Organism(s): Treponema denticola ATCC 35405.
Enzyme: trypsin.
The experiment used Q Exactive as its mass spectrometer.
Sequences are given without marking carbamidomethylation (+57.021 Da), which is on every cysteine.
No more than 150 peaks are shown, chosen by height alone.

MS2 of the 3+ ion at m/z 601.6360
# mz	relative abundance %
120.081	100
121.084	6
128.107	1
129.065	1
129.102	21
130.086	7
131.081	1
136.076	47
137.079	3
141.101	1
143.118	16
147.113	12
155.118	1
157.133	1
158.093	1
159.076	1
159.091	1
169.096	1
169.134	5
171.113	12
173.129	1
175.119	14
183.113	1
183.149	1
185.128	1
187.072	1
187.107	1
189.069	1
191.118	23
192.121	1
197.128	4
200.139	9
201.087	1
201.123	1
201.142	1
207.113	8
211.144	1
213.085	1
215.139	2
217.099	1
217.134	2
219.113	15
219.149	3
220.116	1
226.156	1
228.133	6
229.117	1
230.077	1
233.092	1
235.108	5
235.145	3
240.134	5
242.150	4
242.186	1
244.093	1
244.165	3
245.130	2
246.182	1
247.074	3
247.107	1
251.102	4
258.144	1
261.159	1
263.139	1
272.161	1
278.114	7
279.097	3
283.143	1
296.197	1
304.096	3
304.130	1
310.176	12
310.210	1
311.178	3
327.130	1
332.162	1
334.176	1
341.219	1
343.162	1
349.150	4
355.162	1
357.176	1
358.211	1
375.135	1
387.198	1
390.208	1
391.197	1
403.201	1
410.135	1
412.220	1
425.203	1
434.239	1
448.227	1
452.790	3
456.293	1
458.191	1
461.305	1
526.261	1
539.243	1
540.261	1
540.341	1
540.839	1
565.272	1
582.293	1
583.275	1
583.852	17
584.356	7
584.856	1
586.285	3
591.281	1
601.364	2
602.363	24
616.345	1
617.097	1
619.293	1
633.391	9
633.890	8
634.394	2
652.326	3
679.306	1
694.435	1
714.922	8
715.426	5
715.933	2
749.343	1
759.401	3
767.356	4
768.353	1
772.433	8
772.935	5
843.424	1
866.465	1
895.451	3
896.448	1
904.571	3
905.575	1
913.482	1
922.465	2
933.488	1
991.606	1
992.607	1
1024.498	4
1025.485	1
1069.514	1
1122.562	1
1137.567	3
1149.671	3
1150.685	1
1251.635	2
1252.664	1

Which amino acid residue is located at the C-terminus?
K = lysine.

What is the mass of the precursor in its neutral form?
1801.886 Da [(m/z − 1.00728) × 3].

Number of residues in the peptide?
15 residues.

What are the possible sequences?
FAVAYNLEKDINDYK 99%

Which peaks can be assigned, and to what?
F immonium at 120.081, F immonium 13C at 121.084, y1-H2O at 129.102, y1-NH3 at 130.086, Y immonium at 136.076, Y immonium 13C at 137.079, int AV-CO at 143.118, y1 at 147.113, int AV at 171.113, a2 at 191.118, a2 13C at 192.121, int NL-CO at 200.139, int DI-CO at 201.123, int NL-CO 13C at 201.142, int AY-CO at 207.113, b2 at 219.113, b2 13C at 220.116, int NL at 228.133, int DI at 229.117, int ND at 230.077, int AY at 235.108, int EK-H2O at 240.134, int AVA at 242.150, int DY-CO at 251.102, int EK at 258.144, int YN at 278.114, int DY at 279.097, y2 at 310.176, y2 13C at 311.178, int VAY at 334.176, int DIN at 343.162, int AYN at 349.150, int NLE at 357.176, int YNL at 391.197, y3 at 425.203, y7++ at 448.227, int DIND at 458.191, y4 at 539.243, y5 at 652.326, y6-H2O at 749.343, y6 at 767.356, y6 13C at 768.353, y7 at 895.451, y7 13C at 896.448, y8 at 1024.498

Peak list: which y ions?
y1, y2, y3, y4, y5, y6, y7 and y8.

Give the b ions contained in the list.
b2.

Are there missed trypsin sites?
Missed cleavages: 1; C-terminal to K9.